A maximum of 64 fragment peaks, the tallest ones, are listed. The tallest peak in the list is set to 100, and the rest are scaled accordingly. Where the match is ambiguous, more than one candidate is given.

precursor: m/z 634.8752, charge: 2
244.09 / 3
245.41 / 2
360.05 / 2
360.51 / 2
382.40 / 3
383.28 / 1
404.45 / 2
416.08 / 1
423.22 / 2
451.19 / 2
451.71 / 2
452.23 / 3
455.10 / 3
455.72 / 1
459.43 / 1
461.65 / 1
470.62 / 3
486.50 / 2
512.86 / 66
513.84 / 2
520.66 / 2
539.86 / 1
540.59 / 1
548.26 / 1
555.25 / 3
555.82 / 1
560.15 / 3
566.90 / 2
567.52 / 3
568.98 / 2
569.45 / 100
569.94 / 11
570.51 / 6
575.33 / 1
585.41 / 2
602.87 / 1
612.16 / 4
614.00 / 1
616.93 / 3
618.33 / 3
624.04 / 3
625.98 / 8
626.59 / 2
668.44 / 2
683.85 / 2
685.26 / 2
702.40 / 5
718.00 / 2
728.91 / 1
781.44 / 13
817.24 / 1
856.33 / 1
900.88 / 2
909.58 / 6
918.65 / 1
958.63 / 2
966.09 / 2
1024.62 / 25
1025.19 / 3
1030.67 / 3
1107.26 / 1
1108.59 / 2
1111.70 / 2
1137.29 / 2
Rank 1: (tmtpro)-VYTLQDLL (high, 99%)
Formula: C53[13C]7H98N10[15N]2O17
Cleavages seen: 5 of 7
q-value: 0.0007
Measured neutral mass: 1267.736 Da
Termini: one end was not made by the enzyme
Assignments: y2+ (245.41), y3+ (360.05), b2+ (567.52), parent-H2O++ (625.98), b3+ (668.44), y6+ (702.40), b4+ (781.44), b5+ (909.58), b6+ (1024.62)

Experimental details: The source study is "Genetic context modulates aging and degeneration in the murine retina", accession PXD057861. Biological source: Mus musculus. Sample details: material: retina; mixed conditions: nine mouse strains at 4, 12 and 18 months, both sexes, plus pooled carrier channel. The enzyme used for digestion was trypsin. The mass spectrometer used was Orbitrap Eclipse, with CID as the fragmentation method. Low-resolution MS/MS; allow 0.5 m/z on fragment masses.